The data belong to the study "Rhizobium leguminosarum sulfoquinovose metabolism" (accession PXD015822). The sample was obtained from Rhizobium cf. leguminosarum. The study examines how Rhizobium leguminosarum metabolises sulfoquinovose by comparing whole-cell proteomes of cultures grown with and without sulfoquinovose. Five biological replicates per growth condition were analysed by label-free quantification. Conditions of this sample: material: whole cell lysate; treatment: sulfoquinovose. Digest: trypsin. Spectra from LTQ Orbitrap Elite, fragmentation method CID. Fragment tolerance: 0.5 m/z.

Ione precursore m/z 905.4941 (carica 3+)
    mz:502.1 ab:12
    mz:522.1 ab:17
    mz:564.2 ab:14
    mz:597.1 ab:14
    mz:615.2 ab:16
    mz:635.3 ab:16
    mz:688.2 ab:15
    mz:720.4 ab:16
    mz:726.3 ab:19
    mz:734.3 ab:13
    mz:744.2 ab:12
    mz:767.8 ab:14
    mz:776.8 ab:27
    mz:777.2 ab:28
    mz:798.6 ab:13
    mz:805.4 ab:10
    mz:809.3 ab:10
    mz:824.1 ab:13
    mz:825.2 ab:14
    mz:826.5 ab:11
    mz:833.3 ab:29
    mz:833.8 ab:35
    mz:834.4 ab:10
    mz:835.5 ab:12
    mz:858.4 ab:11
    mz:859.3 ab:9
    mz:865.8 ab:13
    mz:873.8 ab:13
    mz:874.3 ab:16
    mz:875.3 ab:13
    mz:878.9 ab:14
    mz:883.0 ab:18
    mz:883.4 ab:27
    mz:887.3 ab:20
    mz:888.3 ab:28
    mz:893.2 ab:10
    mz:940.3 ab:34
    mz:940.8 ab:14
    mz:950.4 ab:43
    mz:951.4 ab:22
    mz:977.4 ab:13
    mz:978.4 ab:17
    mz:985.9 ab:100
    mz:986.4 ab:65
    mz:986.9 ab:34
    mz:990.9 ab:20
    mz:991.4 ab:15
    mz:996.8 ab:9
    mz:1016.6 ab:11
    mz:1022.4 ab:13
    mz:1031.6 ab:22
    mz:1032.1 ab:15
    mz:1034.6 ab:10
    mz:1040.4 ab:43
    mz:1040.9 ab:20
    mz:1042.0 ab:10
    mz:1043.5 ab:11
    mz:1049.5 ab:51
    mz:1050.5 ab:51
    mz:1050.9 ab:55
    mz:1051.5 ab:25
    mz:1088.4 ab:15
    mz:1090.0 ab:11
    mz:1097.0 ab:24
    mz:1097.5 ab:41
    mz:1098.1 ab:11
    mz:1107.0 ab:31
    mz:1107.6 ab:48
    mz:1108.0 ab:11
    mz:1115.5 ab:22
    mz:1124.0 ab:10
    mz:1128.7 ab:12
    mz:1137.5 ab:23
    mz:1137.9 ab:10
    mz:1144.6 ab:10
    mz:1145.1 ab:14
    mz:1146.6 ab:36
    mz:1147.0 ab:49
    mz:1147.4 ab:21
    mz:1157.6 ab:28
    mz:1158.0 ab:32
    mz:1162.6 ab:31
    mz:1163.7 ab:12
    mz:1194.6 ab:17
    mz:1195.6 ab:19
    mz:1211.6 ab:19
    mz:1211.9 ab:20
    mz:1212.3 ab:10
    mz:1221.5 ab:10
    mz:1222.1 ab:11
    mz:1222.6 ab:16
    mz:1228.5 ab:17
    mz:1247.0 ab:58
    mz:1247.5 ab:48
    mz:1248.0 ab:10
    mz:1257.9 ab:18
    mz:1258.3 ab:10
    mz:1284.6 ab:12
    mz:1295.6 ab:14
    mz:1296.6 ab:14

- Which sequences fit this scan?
  LSAETLEPRPDTEILVDTVLVYLK [fairly confident, 90%]

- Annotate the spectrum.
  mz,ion
502.1,b5
522.1,y4
615.2,b6
635.3,y5
720.4,b13(2+)
726.3,b7-H2O
734.3,y6
744.2,b7
776.8,b14(2+)
833.8,b15(2+)
835.5,y7
883.0,b16(2+)
940.3,b17(2+)
950.4,y8
951.4,y8 iso1
985.9,y17(2+)
990.9,b18(2+)
1040.4,b19(2+)
1049.5,y9
1050.9,y18(2+)
1097.5,b20(2+)
1107.6,y19(2+)
1147.0,b21(2+)
1158.0,y20(2+)
1162.6,y10
1163.7,y10 iso1
1222.1,y21(2+)
1284.6,b23(2+)

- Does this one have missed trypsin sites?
  None present.

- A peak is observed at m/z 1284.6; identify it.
  The peak at m/z 1284.6 is the ion b23(2+), which here means the first 23 residues (LSAETLEPRPDTEILVDTVLVYL), charge 2+.